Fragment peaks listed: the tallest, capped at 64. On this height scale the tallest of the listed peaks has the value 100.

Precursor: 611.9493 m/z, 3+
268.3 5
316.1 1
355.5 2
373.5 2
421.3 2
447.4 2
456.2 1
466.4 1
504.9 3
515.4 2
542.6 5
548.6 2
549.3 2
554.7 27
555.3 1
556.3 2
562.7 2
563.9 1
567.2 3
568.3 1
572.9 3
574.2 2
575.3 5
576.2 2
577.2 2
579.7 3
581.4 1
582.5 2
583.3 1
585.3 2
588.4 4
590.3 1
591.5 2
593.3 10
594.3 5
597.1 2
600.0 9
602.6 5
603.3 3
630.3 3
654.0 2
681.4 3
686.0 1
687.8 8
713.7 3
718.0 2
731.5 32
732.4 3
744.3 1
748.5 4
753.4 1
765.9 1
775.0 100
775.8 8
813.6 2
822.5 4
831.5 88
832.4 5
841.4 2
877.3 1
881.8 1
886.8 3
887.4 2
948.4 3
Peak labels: y10++ (572.9), y11++ +D (630.3), y12++ +D (687.8), y13++ +S (731.5), y14++ +S (775.0), y15++ +I (831.5), y15+++ (554.7), b6+ (575.3), b6+ iso1 (576.2)
Hits:
* ATISSDDDSTPEQPDKK 0.99
PTMs: none
Formula: C74H120N20O34
Calculated monoisotopic mass: 1832.8276 Da
Mass error: -0.8 ppm
Share of listed intensity explained: 65%
Bond coverage: 6 of 16
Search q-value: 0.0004
From protein: Proteasomal ubiquitin receptor ADRM1 homolog (BEMITA_LOCUS9593, A0A9P0AFZ9)
Position in protein: 370-386
Taxon: Bemisia tabaci
Order not fixed by the main ion series: A1-T2, D8-K17

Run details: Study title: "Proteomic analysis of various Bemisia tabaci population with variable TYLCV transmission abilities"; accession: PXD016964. The sample derives from Bemisia tabaci. Sample conditions: material: whole adult insects; medium: cotton seedlings. Digest: trypsin. The instrument was LTQ Orbitrap Velos. Fragments were measured at unit resolution, so match them within 0.5 m/z.